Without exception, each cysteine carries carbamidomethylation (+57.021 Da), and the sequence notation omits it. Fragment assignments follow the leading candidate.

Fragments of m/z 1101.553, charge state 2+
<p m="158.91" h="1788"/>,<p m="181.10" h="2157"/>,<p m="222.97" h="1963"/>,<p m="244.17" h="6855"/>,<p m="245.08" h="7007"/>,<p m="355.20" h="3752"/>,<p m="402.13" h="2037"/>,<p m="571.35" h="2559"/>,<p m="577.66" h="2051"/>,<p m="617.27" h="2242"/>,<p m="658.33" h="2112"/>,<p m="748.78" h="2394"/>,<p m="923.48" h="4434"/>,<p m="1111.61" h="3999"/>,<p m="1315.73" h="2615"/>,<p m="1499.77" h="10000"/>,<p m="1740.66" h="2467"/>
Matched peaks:
244.17: y2
571.35: y5
1499.77: y14
245.08: b2
355.20: y3-18
Hits:
#1 DELPTFGAEMEVAQIVVEPK, uncertain
Observed mass: 2201.091 Da

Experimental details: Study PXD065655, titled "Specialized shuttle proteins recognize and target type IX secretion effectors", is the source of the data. Sample organism: Flavobacterium johnsoniae. The study asks which PorP/SprF-like shuttle proteins recognize Type B C-terminal domains (CTDs) of type IX secretion substrates in Flavobacterium johnsoniae. Strains producing sfGFP fused to various CTDs, or periplasmic sfGFP as a control, were cross-linked and anti-GFP pull-downs were analysed by label-free quantitative proteomics, with three biological replicates each injected three times. Experimental condition: strain: CJ1827 (streptomycin-resistant derivative of ATCC 17061); material: cell lysate; medium: Casitone Yeast Extract (CYE); extract: anti-GFP co-immunoprecipitation after DSSO cross-linking. Enzymatic digestion was performed using trypsin. Run on Q Exactive Plus. Fragments with a clear isotope pattern were recalculated as singly charged ions.